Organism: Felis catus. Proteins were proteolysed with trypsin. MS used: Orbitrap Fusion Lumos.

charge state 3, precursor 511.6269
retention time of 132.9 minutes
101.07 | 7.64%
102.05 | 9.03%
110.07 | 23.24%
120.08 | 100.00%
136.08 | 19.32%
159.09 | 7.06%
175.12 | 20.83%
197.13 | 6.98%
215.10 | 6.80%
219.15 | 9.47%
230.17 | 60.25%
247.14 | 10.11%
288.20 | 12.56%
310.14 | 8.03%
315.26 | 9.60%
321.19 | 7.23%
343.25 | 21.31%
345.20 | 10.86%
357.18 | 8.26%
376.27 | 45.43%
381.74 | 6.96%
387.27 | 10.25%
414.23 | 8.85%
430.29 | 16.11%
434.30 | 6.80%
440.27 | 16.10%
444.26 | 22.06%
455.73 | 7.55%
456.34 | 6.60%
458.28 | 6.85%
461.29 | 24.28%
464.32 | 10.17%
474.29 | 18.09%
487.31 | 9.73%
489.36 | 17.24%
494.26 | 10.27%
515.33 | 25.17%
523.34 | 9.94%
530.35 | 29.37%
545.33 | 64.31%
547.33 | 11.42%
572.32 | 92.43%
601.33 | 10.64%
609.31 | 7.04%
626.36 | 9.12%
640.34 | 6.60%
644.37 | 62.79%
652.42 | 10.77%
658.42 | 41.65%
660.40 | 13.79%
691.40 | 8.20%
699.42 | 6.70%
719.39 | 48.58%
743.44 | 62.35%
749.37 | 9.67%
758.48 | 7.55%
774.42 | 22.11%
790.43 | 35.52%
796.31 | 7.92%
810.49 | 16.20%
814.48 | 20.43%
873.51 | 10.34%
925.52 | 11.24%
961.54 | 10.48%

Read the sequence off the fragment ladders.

The precursor's neutral mass is 1531.859 Da, given m/z 511.6269 and charge 3+.

y fragments, read from the C-terminus, starting with one water and one proton (19.018):
y1 175.12: +156.10 = R
y2 288.20: +113.08 = L/I
y3 387.27: +99.07 = V
y4 515.33: +128.06 = Q
y5 644.37: +129.04 = E
y6 743.44: +99.07 = V
y7 814.48: +71.04 = A
y8 961.54: +147.06 = F
The last y ion falls 571.33 short of MH+, which corresponds to a gap (could be R + W, after taking off the terminal +229.16, in either order)

b-ion ladder, read starting at the N-terminus, from a single proton (1.007):
b1 345.20: +344.19 = D with the terminal +229.16
b2 444.26: +99.06 = V
b3 572.32: +128.06 = Q
b4 719.39: +147.07 = F
b5 790.43: +71.04 = A

The match is the peptide [TMT6plex]-DVQFAVEQVLR. Its calculated mass is 1531.856 Da. The mass differences alone cannot distinguish L from I.

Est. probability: 0.99
Assignments:
- Imm-Q, 101.07
- Imm-E, 102.05
- Imm-F, 120.08
- y1, 175.12
- cleaved tag, 230.17
- y2, 288.20
- b1, 345.20
- internal-VEQ, 357.18
- y3, 387.27
- b2, 444.26
- y4, 515.33
- b3, 572.32
- y5-H2O, 626.36
- y5, 644.37
- a4, 691.40
- b4, 719.39
- y6, 743.44
- b5, 790.43
- y7, 814.48
- y8, 961.54